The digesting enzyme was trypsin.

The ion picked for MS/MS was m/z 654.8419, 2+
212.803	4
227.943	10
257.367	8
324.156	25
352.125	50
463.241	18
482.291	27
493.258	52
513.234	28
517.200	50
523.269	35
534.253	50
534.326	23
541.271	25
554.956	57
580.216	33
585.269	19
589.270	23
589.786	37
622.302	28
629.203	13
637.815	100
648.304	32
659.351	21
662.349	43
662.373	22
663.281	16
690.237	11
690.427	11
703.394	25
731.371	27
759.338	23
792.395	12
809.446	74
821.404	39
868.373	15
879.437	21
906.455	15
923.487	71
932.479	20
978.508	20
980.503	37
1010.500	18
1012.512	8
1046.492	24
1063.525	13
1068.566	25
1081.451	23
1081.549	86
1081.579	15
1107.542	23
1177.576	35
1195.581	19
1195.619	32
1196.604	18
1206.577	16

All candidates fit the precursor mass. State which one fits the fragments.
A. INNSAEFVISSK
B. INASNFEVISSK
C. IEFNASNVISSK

The peptide is INASNFEVISSK (B). Matched ions (b and y): 4 for A, 7 for B and 1 for C.

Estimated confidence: confident, 99%
Peaks accounted for:
- y10(2+), 541.271
- y11-NH3(2+), 589.786
- y6, 662.373
- b7-NH3, 759.338
- y7, 809.446
- y8-NH3, 906.455
- y8, 923.487
- y9, 1010.500
- y10-H2O, 1063.525
- y10, 1081.549
- y11-H2O, 1177.576
- y11, 1195.581